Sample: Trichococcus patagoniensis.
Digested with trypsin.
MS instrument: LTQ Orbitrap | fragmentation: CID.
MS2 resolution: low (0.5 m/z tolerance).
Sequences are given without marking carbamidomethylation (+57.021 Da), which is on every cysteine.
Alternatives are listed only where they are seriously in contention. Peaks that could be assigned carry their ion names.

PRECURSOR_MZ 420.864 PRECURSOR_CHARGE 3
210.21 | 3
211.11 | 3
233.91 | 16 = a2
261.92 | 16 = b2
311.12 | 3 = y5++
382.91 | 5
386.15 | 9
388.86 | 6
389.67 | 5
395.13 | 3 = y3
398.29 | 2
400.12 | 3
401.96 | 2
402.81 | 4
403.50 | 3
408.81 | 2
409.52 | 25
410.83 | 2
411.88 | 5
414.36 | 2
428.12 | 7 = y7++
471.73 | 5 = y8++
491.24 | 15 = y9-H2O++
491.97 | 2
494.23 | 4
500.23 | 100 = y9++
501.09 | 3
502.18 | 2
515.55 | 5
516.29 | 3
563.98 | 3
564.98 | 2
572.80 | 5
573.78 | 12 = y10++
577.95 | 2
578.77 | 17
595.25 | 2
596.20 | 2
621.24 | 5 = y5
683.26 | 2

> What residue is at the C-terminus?
Arginine (R)

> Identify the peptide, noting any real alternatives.
NFGSPHPEGYR
Assignment confidence: 0.99